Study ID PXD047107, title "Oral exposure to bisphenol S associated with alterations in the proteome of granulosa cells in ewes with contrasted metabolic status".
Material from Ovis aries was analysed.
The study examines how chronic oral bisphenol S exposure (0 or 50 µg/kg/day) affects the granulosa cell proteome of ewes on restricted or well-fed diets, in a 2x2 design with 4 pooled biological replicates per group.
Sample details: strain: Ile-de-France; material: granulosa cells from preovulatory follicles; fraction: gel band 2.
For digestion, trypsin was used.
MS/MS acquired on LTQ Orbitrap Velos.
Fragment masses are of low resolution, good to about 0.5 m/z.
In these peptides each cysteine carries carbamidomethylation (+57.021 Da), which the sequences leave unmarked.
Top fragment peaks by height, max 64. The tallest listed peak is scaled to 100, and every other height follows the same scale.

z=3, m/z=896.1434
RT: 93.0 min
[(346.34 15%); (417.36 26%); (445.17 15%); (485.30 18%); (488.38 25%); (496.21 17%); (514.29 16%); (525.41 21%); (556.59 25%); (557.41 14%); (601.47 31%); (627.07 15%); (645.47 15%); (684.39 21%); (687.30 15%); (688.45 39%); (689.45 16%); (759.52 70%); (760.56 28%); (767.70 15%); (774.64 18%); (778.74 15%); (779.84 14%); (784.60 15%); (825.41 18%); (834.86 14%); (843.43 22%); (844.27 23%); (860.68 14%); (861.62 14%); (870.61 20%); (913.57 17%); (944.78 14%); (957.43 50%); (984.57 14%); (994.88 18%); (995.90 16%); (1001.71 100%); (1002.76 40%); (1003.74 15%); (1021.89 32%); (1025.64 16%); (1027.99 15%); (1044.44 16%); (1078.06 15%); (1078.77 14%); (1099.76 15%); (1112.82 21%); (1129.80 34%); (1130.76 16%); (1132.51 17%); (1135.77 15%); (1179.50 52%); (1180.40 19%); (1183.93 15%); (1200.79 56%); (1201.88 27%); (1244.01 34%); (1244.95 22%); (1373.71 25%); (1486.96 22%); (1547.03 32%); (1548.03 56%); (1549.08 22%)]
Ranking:
1. SLESDLEDLKDQIAQLEASLAAAKK: 0.99
Modified residues: none
Chemical formula: C115H196N30O43
Theoretical neutral mass: 2685.4073 Da
Intensity explained: 55%
Bond coverage: 15 of 24
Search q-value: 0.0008
From protein: Lamin-B1 (JEQ12_016559, A0A6P3E4M2)
Precursor neutral mass: 2685.408 Da
Order not shown by the fragments: S1-L2, S4-D5, D8-Q12, L16-E17, A23-K25
Explained peaks:
m/z 346.34: y3+
m/z 417.36: y4+
m/z 488.38: y5+
m/z 514.29: b5-H2O+
m/z 601.47: y6+
m/z 645.47: b6+
m/z 687.30: b12++
m/z 688.45: y7+
m/z 689.45: y7+ M+1
m/z 759.52: y8+
m/z 760.56: y8+ M+1
m/z 843.43: b15++ or y16++
m/z 870.61: y9-H2O+
m/z 957.43: y18++
m/z 984.57: b9-H2O+
m/z 1001.71: y10+
m/z 1002.76: y10+ M+1
m/z 1021.89: y19++
m/z 1078.06: y20++
m/z 1129.80: y11+
m/z 1130.76: y11+ M+1
m/z 1135.77: b21++ or y21++
m/z 1179.50: y22++
m/z 1200.79: y12+
m/z 1201.88: y12+ M+1
m/z 1244.01: y23++
m/z 1373.71: b12+